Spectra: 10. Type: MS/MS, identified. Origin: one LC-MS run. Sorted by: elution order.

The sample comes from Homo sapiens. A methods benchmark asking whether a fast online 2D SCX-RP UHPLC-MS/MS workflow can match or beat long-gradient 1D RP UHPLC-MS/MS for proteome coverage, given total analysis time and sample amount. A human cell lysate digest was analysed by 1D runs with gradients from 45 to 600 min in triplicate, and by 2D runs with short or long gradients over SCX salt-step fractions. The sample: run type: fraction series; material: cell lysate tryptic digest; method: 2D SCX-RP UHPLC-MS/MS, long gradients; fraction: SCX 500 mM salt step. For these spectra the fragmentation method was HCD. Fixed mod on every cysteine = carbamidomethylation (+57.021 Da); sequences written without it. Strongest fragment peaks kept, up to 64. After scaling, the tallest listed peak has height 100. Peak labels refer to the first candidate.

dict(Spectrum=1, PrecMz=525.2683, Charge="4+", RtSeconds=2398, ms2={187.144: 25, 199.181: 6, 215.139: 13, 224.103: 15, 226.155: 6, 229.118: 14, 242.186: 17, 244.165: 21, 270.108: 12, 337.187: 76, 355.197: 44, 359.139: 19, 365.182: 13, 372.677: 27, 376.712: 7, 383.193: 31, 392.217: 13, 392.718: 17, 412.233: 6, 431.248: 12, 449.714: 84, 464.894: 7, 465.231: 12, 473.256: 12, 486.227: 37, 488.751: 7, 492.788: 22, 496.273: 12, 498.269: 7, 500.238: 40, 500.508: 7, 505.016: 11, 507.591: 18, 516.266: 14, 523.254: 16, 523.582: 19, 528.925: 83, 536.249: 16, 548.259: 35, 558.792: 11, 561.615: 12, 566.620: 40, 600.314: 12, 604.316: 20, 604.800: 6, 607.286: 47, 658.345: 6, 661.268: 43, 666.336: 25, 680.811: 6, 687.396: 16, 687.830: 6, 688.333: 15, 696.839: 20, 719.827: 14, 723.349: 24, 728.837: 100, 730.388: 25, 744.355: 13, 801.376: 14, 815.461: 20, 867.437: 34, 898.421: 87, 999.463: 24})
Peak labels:
- y4, 536.249
- y5, 607.286
- y6^2, 372.677
- y8, 898.421
- y8^2, 449.714
- y9, 999.463
- y9^2, 500.238
- y13^2, 728.837
- y13^3, 486.227
- y14^3, 528.925
- y15^3, 566.620
- y16^3, 604.316
- y13-CH4SO^2, 696.839
- y13-H2O^2, 719.827
- b3-H2O, 270.108
- b4-H2O, 383.193
- b5-H2O, 496.273
- int. TL-CO, 187.144
- int. TL, 215.139
- int. KP, 226.155
- int. LK, 242.186
- int. VTPG, 355.197
- int. PNM(+15.99), 359.139
Best hit: EGTLLKPNM(+15.99)VTPGHACTQK (prob. 0.99)
Share of listed intensity explained: 55% | From protein: Fructose-bisphosphate aldolase A (ALDOA, P04075) | Observed mass: 2097.044 Da

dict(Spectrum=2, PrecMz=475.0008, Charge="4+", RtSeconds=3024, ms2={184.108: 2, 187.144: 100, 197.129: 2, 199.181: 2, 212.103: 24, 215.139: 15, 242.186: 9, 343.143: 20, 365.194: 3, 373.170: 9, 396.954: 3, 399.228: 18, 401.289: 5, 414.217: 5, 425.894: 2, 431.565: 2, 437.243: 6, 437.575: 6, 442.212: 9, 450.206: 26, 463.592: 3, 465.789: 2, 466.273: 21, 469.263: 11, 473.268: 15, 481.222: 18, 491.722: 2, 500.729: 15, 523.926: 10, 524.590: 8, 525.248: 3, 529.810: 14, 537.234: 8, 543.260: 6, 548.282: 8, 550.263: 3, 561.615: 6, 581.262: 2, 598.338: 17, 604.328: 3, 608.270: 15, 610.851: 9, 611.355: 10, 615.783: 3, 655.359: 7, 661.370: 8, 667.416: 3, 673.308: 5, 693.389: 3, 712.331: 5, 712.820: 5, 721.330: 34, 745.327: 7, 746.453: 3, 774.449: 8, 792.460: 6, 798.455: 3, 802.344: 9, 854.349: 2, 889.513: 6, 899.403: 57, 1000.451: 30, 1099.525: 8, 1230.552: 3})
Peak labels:
- y4, 537.234
- y5, 608.270
- y6, 745.327
- y6^2, 373.170
- y7, 802.344
- y8, 899.403
- y8^2, 450.206
- y9, 1000.451
- y9^2, 500.729
- y10, 1099.525
- y10^2, 550.263
- y11, 1230.552
- y11^2, 615.783
- y13^2, 721.330
- y13^3, 481.222
- y14^3, 523.926
- y15^3, 561.615
- b2, 215.139
- b6, 667.416
- b7, 798.455
- y9-H2O^2, 491.722
- y13-H2O^2, 712.331
- y13-NH3^2, 712.820
- b2-H2O, 197.129
- a2, 187.144
- int. PN-CO, 184.108
- int. PN, 212.103
- int. LK, 242.186
- int. PNM, 343.143
- int. PNMV, 442.212
- int. PNMVT, 543.260
Best hit: TLLKPNMVTPGHACTQ(+0.98)K (prob. 0.99)
Share of listed intensity explained: 67% | From protein: Fructose-bisphosphate aldolase A (ALDOA, P04075) | Observed mass: 1895.974 Da

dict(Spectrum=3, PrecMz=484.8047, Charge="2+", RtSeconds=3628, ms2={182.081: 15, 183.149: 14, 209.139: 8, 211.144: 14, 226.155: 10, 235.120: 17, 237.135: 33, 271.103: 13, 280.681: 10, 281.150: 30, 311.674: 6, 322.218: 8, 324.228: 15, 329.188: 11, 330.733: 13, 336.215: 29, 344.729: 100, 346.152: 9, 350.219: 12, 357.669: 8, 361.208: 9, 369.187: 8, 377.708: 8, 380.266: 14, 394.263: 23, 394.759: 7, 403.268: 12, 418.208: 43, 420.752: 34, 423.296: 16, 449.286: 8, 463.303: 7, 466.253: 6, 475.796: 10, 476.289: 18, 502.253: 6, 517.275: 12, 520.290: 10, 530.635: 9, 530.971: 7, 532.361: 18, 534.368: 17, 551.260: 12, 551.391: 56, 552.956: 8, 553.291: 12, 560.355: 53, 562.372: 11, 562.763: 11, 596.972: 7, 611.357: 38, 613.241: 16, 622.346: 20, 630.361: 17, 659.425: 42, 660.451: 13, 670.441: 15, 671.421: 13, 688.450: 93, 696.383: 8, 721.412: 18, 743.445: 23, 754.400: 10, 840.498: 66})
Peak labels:
- y1, 182.081
- y2, 281.150
- y3, 418.208
- y4, 517.275
- y5, 630.361
- y6, 743.445
- y7, 840.498
- y7^2, 420.752
- b2, 226.155
- b5, 551.391
- b6, 688.450
- b6^2, 344.729
- b7^2, 394.263
- b5-NH3, 534.368
- b6-H2O, 670.441
- b6-NH3, 671.421
- b6-NH3^2, 336.215
- a6, 660.451
- prec-H2O^2, 475.796
- prec-NH3^2, 476.289
- int. PL-CO, 183.149
- int. VH-CO, 209.139
- int. PL, 211.144
- int. VH, 237.135
- int. PLL, 324.228
- int. LVH, 350.219
- int. PLLV, 423.296
- int. LVHV, 449.286
- int. LLVH, 463.303
- int. PLLVH, 560.355
- int. PLLVHV, 659.425
Best hit: KPLLVHVY (prob. 0.99)
Share of listed intensity explained: 69% | From protein: Prolyl endopeptidase-like (PREPL, Q4J6C6) | Observed mass: 967.595 Da

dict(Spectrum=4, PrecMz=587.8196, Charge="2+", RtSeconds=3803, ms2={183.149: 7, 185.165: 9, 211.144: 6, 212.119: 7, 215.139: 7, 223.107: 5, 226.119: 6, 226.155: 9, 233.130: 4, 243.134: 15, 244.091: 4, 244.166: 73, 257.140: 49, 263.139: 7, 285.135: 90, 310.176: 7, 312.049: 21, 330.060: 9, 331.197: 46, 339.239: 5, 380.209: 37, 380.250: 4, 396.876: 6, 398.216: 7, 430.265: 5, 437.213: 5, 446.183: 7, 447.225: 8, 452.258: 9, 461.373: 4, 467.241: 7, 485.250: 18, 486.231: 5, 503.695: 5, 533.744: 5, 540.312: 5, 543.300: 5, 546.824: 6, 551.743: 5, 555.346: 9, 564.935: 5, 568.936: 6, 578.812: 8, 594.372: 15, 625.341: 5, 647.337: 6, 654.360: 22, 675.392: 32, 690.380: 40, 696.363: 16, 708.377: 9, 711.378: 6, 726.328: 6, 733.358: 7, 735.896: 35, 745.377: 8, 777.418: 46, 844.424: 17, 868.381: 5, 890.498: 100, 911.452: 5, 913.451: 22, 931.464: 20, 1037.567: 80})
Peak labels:
- y2, 244.166
- y3, 331.197
- y4, 430.265
- y6, 690.380
- y7, 777.418
- y8, 890.498
- y9, 1037.567
- b2, 285.135
- b3, 398.216
- b4, 485.250
- b8, 931.464
- y2-H2O, 226.155
- b3-H2O, 380.209
- b4-H2O, 467.241
- b8-H2O, 913.451
- a2, 257.140
- prec-H2O^2, 578.812
- int. YV, 263.139
- int. SPYV, 447.225
Best hit: HFLSPYVSPK (prob. 0.99)
Share of listed intensity explained: 63% | From protein: Transferrin receptor protein 1 (TFRC, P02786) | Observed mass: 1173.625 Da

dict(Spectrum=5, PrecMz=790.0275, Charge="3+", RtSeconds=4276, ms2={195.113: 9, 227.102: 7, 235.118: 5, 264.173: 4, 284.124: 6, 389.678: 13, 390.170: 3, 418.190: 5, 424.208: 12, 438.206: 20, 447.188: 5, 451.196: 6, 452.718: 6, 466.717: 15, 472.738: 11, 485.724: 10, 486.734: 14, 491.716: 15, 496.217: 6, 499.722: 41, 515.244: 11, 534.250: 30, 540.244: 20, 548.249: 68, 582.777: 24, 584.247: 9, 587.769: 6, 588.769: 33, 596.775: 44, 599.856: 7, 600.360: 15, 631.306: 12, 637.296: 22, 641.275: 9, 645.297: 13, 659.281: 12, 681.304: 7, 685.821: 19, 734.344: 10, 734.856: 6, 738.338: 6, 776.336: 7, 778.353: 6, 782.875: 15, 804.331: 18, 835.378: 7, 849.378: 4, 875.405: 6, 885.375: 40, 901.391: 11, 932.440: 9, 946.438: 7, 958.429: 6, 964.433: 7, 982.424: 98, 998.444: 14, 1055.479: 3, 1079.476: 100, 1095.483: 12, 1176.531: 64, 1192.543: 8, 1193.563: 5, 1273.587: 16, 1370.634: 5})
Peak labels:
- y5, 496.217
- y6, 659.281
- y8, 885.375
- y9, 982.424
- y9^2, 491.716
- y10, 1079.476
- y10^2, 540.244
- y11, 1176.531
- y11^2, 588.769
- y12, 1273.587
- y12^2, 637.296
- y13, 1370.634
- y13^2, 685.821
- y14^2, 734.344
- y15^2, 782.875
- b4, 447.188
- b7, 804.331
- b8, 901.391
- b8^2, 451.196
- b9, 998.444
- b9^2, 499.722
- b10, 1095.483
- b10^2, 548.249
- b11, 1192.543
- b11^2, 596.775
- b12^2, 645.297
- y6-H2O, 641.275
- b11-H2O^2, 587.769
- a7, 776.336
- int. PP, 195.113
- int. PQ(+0.98), 227.102
- int. HP, 235.118
- int. GPQ(+0.98), 284.124
- int. PQ(+0.98)YGH, 584.247
- int. PQ(+0.98)YGHP, 681.304
Best hit: YGPQ(+0.98)YGHPPPPPPPPEYGPHAD (prob. 0.98)
Share of listed intensity explained: 73% | From protein: Heterogeneous nuclear ribonucleoprotein L (HNRNPL, P14866) | Observed mass: 2367.061 Da

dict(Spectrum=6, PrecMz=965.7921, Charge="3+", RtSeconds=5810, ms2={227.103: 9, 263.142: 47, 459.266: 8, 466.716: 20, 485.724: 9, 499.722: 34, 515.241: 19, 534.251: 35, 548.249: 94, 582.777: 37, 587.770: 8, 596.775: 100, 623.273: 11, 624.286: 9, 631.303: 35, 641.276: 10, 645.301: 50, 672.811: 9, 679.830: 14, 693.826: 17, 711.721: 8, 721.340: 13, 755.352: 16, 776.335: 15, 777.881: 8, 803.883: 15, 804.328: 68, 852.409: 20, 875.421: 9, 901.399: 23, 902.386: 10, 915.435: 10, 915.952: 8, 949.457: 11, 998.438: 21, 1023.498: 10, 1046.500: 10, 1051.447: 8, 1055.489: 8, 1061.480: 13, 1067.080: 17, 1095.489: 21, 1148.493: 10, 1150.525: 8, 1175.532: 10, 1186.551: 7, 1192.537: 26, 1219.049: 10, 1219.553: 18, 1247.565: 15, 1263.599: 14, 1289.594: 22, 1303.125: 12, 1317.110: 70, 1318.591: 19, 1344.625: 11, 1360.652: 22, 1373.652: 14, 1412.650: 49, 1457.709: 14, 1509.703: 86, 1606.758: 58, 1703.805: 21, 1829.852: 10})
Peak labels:
- y2, 263.142
- y4, 459.266
- y10, 1023.498
- y11, 1186.551
- y13, 1412.650
- y14, 1509.703
- y14^2, 755.352
- y15, 1606.758
- y15^2, 803.883
- y16, 1703.805
- y16^2, 852.409
- y18^2, 949.457
- b7, 804.328
- b9, 998.438
- b9^2, 499.722
- b10, 1095.489
- b10^2, 548.249
- b11, 1192.537
- b11^2, 596.775
- b12, 1289.594
- b12^2, 645.301
- b13^2, 693.826
- b22^2, 1175.532
- b23^2, 1219.049
- b25^2, 1317.110
- b26^2, 1373.652
- b11-H2O^2, 587.770
- a7, 776.335
- int. PQ(+0.98), 227.103
- b23^2 13C, 1219.553
Best hit: YGPQ(+0.98)YGHPPPPPPPPEYGPHADSPVLM (prob. 0.99)
Share of listed intensity explained: 66% | From protein: Heterogeneous nuclear ribonucleoprotein L (HNRNPL, P14866) | Observed mass: 2894.354 Da

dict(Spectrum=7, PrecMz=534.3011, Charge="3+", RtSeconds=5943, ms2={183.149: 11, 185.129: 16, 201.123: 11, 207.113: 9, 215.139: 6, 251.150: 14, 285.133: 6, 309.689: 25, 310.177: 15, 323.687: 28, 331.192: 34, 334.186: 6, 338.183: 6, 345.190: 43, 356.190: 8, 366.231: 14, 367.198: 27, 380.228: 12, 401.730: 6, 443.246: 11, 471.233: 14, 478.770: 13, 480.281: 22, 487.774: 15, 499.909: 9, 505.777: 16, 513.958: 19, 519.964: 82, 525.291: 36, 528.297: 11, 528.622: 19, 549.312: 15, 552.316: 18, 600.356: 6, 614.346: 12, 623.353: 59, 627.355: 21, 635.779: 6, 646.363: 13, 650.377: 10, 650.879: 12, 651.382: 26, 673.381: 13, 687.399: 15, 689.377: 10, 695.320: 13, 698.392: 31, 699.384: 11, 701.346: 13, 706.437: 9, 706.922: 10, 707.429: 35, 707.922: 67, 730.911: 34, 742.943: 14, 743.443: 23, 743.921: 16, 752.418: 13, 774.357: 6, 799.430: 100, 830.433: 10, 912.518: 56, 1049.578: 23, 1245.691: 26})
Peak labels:
- y2, 310.177
- y3, 367.198
- y4, 480.281
- y5, 627.355
- y6, 698.392
- y7, 799.430
- y8, 912.518
- y9, 1049.578
- y9^2, 525.291
- y11, 1245.691
- y11^2, 623.353
- y12^2, 687.399
- y13^2, 730.911
- b3, 356.190
- b5, 552.316
- b6, 689.377
- b6^2, 345.190
- b7^2, 401.730
- b9^2, 487.774
- b12^2, 646.363
- y11-H2O^2, 614.346
- b3-H2O, 338.183
- b8-H2O^2, 443.246
- b9-H2O^2, 478.770
- prec-H2O^3, 528.297
- prec-NH3^3, 528.622
- int. LT, 215.139
- int. HL, 251.150
- int. PVH, 334.186
Best hit: (+43.01)-PSKPVHLTAFLGYK (prob. 0.99)
Share of listed intensity explained: 52% | From protein: Large ribosomal subunit protein uL3 (RPL3, P39023) | Observed mass: 1599.881 Da

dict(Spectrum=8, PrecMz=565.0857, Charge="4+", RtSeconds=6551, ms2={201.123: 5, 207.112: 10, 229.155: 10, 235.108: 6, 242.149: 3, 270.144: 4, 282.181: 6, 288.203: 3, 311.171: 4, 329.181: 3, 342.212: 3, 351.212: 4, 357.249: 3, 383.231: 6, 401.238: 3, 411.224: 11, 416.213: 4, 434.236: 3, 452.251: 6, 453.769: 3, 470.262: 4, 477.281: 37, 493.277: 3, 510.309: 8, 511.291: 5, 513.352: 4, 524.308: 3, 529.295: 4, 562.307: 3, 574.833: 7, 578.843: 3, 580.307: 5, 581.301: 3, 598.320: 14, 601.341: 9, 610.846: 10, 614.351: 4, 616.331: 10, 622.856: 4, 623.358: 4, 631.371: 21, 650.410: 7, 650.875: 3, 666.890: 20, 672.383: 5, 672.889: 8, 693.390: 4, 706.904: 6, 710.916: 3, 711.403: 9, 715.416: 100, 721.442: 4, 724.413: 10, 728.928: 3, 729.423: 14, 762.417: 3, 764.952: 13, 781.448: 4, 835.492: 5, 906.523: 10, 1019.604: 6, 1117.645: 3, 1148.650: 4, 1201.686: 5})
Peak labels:
- y2, 229.155
- y3, 357.249
- y4, 513.352
- y5, 650.410
- y6, 721.442
- y7, 835.492
- y8, 906.523
- y8^2, 453.769
- y9, 1019.604
- y9^2, 510.309
- y10, 1148.650
- y10^2, 574.833
- y11^2, 631.371
- y12^2, 666.890
- y13^2, 715.416
- y13^3, 477.281
- y14^2, 764.952
- b2, 201.123
- b4, 401.238
- b5, 529.295
- b6, 616.331
- b7, 729.423
- y11-NH3^2, 622.856
- y13-NH3^2, 706.904
- b3-H2O, 270.144
- b4-H2O, 383.231
- b5-H2O, 511.291
- b6-H2O, 598.320
- b7-H2O, 711.403
- int. IQ, 242.149
- int. PAL, 282.181
- int. SIQ-H2O, 311.171
- int. SIQ, 329.181
- int. PALE, 411.224
- int. SSIQ, 416.213
- int. PALEI, 524.308
- y11-NH3^2 13C, 623.358
Best hit: ISSIQSIVPALEIANAHRKPL (prob. 0.99)
Share of listed intensity explained: 75% | From protein: 60 kDa heat shock protein, mitochondrial (HSPD1, P10809) | Observed mass: 2256.314 Da

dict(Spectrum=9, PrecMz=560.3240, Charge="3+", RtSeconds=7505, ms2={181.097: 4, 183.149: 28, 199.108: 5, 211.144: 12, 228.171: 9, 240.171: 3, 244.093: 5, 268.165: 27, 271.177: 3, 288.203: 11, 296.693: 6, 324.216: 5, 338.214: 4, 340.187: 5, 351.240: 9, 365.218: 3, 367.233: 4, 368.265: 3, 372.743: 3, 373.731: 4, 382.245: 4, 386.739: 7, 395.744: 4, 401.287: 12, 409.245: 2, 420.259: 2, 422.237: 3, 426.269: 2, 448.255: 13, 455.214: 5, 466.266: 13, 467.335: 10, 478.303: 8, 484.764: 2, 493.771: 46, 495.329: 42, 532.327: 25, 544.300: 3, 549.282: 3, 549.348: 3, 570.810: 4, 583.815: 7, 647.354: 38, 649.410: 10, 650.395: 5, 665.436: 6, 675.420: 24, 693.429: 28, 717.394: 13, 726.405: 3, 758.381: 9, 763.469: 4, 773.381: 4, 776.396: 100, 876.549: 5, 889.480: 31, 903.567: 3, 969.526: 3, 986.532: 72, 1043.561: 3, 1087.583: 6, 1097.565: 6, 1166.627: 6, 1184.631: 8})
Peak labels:
- y2, 288.203
- y3, 401.287
- y4, 532.327
- y5, 647.354
- y6, 776.396
- y7, 889.480
- y8, 986.532
- y8^2, 493.771
- y9, 1087.583
- y10, 1184.631
- y13^2, 726.405
- b2, 228.171
- b4, 382.245
- b5, 495.329
- b6^2, 296.693
- b7, 693.429
- b8^2, 395.744
- b9, 903.567
- y2-NH3, 271.177
- y6-H2O, 758.381
- y8-H2O^2, 484.764
- y10-H2O, 1166.627
- y10-H2O^2, 583.815
- y13-H2O^2, 717.394
- b2-NH3, 211.144
- b4-NH3, 365.218
- b5-NH3, 478.303
- b7-H2O, 675.420
- b7-H2O^2, 338.214
- b8-H2O^2, 386.739
- a5, 467.335
- a7, 665.436
- int. PT-H2O, 181.097
- int. PT, 199.108
- int. PGL, 268.165
- int. PIE, 340.187
- int. VPGL, 367.233
- int. LPTP, 409.245
- int. PIEN(+0.98), 455.214
- int. PGLPT, 466.266
Best hit: KVPGLPTPIEN(+0.98)MILR (prob. 0.99)
Share of listed intensity explained: 83% | From protein: Pre-mRNA-processing-splicing factor 8 (PRPF8, Q6P2Q9) | Observed mass: 1677.950 Da

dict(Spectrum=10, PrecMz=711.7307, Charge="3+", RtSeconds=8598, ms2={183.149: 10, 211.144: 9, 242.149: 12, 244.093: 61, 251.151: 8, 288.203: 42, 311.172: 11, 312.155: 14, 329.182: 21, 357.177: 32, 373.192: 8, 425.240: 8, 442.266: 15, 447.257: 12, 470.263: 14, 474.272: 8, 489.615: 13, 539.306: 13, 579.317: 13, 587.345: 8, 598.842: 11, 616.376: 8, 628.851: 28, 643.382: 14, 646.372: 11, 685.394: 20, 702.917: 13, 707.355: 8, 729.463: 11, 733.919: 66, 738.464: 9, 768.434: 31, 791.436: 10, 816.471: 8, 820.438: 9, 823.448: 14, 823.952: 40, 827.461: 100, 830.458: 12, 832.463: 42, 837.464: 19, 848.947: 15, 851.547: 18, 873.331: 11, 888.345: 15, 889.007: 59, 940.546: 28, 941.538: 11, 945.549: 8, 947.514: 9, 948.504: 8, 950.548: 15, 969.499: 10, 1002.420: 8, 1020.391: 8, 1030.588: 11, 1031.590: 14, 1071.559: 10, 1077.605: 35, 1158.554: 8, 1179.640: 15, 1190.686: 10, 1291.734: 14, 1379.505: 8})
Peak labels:
- y4, 447.257
- y6, 643.382
- y8, 827.461
- y9, 940.546
- y10, 1077.605
- y10^2, 539.306
- y11, 1190.686
- y12, 1291.734
- y12^2, 646.372
- y13^2, 702.917
- y14^2, 768.434
- y15^2, 832.463
- y16^2, 889.007
- y17^2, 945.549
- b3, 244.093
- b4, 357.177
- b5, 470.263
- y3-NH3, 329.182
- y15-NH3^2, 823.952
- a5, 442.266
- int. LP-CO, 183.149
- int. LP, 211.144
- int. LQ, 242.149
- int. IH, 251.151
- int. LQM, 373.192
Best hit: GDALLQMITIHLPSPVTAQK (prob. 0.99)
Share of listed intensity explained: 53% | From protein: Elongation factor 2 (EEF2, P13639) | Observed mass: 2132.170 Da